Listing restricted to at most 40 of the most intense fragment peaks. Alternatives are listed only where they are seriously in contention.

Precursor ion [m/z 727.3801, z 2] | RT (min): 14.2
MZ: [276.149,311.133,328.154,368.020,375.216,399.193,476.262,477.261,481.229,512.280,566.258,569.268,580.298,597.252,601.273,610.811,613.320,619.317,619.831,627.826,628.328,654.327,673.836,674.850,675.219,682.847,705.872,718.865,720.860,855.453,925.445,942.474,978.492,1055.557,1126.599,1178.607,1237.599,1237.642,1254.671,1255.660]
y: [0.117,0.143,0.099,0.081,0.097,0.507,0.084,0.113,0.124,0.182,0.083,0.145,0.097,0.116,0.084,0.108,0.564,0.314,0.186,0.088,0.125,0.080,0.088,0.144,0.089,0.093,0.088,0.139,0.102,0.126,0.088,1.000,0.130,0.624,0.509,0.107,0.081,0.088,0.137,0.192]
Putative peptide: AQQALSELHTVEK (0.99)
Formula: C62H104N18O22
Mass error: -8.0 ppm
Share of listed intensity explained: 76%
Backbone bonds with an ion: 10 of 12
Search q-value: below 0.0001
Precursor neutral mass: 1452.746 Da
Order not fixed by the main ion series: A1-Q2, E7-L8
Matched peaks: 276.15 y2, 311.13 b3-NH3, 328.15 b3, 375.22 y3, 399.19 b4, 476.26 y4, 481.23 b9-NH3++, 512.28 b5, 613.32 y5, 619.32 y11-NH3++, 627.83 y11++, 628.33 y11++ M+1, 654.33 b12++, 682.85 y12-H2O++, 718.87 parent-NH3++, 855.45 y7, 925.45 y8-NH3, 942.47 y8, 978.49 b9, 1055.56 y9, 1126.60 y10, 1178.61 b11, 1237.64 y11-NH3, 1254.67 y11

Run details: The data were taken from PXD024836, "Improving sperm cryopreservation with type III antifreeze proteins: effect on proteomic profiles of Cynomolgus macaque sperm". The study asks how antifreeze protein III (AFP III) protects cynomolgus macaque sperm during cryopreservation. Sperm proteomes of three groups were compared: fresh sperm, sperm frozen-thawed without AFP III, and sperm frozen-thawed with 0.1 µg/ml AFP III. The sample: organism: Macaca fascicularis; material: sperm. The enzyme used for digestion was trypsin. Instrument used: timsTOF Pro.